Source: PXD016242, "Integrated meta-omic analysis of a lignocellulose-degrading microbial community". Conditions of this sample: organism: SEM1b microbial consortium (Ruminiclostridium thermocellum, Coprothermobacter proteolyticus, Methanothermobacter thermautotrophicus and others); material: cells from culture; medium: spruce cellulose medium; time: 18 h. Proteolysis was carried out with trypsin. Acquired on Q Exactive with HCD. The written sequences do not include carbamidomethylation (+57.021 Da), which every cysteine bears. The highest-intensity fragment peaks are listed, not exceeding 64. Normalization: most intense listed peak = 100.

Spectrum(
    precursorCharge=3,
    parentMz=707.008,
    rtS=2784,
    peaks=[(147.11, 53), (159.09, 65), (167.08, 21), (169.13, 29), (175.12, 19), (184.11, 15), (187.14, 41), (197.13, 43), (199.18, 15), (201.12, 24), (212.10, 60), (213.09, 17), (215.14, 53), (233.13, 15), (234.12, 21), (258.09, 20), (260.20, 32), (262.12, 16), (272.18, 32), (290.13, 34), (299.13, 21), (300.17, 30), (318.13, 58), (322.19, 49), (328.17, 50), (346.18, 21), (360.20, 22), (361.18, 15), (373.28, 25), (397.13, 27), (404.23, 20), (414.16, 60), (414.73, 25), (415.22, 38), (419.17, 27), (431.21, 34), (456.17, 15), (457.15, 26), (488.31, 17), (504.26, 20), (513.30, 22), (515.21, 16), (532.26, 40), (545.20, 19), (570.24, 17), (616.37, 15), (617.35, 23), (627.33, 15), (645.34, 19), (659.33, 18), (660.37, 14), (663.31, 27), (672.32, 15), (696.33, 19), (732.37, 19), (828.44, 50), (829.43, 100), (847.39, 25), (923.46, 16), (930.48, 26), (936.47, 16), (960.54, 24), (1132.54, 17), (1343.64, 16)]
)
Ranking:
1) LTMWIMPNSDTPDQ[Deamidated]DLLK, probability 95%
Elemental formula: C93H147N21O31S2
Monoisotopic mass: 2118.0013 Da
Bond coverage: 14 of 17
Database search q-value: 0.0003
Source protein: Extracellular solute-binding protein family 1 (Cthe_1020, A3DE73)
Protein's organism: Acetivibrio thermocellus
Annotation:
147.11  y1
260.20  y2
373.28  y3
187.14  y3++
488.31  y4
617.35  y5
732.37  y6
829.43  y7
415.22  y7++
930.48  y8
1132.54  y10
1343.64  y12
672.32  y12++
215.14  b2
346.18  b3
532.26  b4
645.34  b5
300.17  y5-H2O++
663.31  y12-H2O++
197.13  b2-H2O
328.17  b3-H2O
627.33  b5-H2O
504.26  a4
184.11  int(PN-CO)
212.10  int(PN)
213.09  int(PD)
290.13  int(MW-CO)
299.13  int(PNS)
318.13  int(MW)
414.16  int(PNSD)
419.17  int(TMW)
431.21  int(MWI)
457.15  int(PDQ[Deamidated]D)
515.21  int(PNSDT)
570.24  int(PDQ[Deamidated]DL)
159.09  immonium W